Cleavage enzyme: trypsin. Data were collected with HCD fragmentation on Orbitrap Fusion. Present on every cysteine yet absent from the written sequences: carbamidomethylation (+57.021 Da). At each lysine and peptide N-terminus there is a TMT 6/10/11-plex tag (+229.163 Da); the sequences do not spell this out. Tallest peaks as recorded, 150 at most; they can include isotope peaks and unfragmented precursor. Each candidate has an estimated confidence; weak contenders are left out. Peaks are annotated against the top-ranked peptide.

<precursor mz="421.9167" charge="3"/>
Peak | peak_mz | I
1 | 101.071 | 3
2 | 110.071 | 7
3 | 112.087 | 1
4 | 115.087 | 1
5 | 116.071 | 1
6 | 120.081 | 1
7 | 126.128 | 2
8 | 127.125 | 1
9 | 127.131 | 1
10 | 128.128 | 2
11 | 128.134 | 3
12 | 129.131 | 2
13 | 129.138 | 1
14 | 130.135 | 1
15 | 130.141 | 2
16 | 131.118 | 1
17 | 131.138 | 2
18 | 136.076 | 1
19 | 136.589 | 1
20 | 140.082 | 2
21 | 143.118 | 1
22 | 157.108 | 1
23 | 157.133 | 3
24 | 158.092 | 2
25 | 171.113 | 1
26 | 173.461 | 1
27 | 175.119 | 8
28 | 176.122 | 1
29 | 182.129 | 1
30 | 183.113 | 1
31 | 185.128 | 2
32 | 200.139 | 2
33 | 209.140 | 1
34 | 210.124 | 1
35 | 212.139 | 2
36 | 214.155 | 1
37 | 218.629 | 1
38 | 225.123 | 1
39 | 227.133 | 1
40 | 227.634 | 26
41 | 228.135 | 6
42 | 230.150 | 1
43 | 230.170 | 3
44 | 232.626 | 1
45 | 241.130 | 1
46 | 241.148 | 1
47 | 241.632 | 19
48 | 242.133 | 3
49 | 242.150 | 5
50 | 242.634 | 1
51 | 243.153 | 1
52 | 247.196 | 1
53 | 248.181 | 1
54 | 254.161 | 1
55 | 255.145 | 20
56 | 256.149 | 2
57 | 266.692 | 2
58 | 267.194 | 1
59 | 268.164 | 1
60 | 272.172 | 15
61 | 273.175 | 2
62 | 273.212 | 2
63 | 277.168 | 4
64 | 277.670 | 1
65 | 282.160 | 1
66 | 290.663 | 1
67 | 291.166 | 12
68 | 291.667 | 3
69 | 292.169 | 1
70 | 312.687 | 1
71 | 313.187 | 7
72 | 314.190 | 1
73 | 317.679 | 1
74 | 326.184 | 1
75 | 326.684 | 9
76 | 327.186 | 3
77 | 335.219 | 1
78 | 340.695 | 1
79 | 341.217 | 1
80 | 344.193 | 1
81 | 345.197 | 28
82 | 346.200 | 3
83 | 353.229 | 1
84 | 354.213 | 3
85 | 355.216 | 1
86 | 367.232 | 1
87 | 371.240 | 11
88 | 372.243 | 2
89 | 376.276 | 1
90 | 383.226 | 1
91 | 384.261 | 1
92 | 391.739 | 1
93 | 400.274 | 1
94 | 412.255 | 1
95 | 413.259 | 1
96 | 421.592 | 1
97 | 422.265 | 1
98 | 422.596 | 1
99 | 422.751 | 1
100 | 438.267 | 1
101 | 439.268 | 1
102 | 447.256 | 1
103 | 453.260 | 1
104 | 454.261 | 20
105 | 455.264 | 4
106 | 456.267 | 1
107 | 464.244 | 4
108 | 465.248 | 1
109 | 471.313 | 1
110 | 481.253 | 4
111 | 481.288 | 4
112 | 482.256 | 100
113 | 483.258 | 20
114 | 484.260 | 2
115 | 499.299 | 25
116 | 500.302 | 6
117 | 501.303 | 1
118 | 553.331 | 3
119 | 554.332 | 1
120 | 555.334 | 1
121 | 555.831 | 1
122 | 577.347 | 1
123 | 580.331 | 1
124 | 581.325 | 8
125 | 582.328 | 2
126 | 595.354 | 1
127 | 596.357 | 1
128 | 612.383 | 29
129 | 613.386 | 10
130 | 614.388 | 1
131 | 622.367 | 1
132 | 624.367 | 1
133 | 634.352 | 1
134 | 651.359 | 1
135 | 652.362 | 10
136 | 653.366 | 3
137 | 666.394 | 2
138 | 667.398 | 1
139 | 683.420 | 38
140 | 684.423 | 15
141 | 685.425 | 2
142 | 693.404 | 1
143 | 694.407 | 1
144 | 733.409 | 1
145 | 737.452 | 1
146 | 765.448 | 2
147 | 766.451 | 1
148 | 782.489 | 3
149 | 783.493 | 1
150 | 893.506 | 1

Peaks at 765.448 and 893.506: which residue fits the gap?
A residue mass of 128.059, that of glutamine (Q), matches the observed gap of 128.058.

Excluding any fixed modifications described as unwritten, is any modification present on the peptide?
No, there is none to report.

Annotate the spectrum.
101.071: imm(Q)
110.071: imm(H)
112.087: imm(R-NH3)
126.128: reporter
127.125: reporter
127.131: reporter
128.128: reporter
128.134: reporter
129.131: reporter
129.138: reporter
130.135: reporter
130.141: reporter
131.138: reporter
136.589: y(2)(2+)
143.118: int VA-CO
157.108: y(1)-H2O
157.133: int AL-CO
158.092: y(1)-NH3
171.113: int VA
175.119: y(1)
176.122: y(1)+i
185.128: int AL
200.139: int QV-CO
214.155: int LQ-CO
228.135: int QV
230.170: whole tag
232.626: b(2)-H2O(2+)
241.632: b(2)(2+)
242.133: b(2)(2+)+i
242.150: int LQ
242.634: b(2)(2+)+2i
243.153: int LQ+i
254.161: y(2)-H2O
255.145: y(2)-NH3
256.149: y(2)-NH3+i
272.172: y(2)
273.175: y(2)+i
282.160: b(3)-H2O(2+)
291.166: b(3)(2+)
291.667: b(3)(2+)+i
292.169: b(3)(2+)+2i
313.187: int ALQ
314.190: int ALQ+i
317.679: b(4)-H2O(2+)
326.684: b(4)(2+)
327.186: b(4)(2+)+i
341.217: int LQV
345.197: b(1)
346.200: b(1)+i
353.229: y(3)-H2O
354.213: y(3)-NH3
355.216: y(3)-NH3+i
371.240: y(3)
372.243: y(3)+i
383.226: b(5)(2+)
412.255: int VALQ
413.259: int VALQ+i
447.256: b(6)(2+)
454.261: a(2)
455.264: a(2)+i
456.267: a(2)+2i
464.244: b(2)-H2O
465.248: b(2)-H2O+i
481.288: y(4)-H2O
482.256: b(2)
483.258: b(2)+i
484.260: b(2)+2i
499.299: y(4)
500.302: y(4)+i
501.303: y(4)+2i
553.331: a(3)
554.332: a(3)+i
555.334: a(3)+2i
581.325: b(3)
582.328: b(3)+i
595.354: y(5)-NH3
596.357: y(5)-NH3+i
612.383: y(5)
613.386: y(5)+i
614.388: y(5)+2i
624.367: a(4)
634.352: b(4)-H2O
652.362: b(4)
653.366: b(4)+i
666.394: y(6)-NH3
667.398: y(6)-NH3+i
683.420: y(6)
684.423: y(6)+i
685.425: y(6)+2i
737.452: a(5)
765.448: b(5)
766.451: b(5)+i
782.489: y(7)
783.493: y(7)+i
893.506: b(6)

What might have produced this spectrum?
DHVALQVPR
Estimated probability: 0.99
Could also be: -

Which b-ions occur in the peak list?
b1, b2, b3, b4, b5 and b6.

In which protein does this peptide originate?
Protein chibby homolog 2 (CBY2, Q8NA61), residues 232 to 240.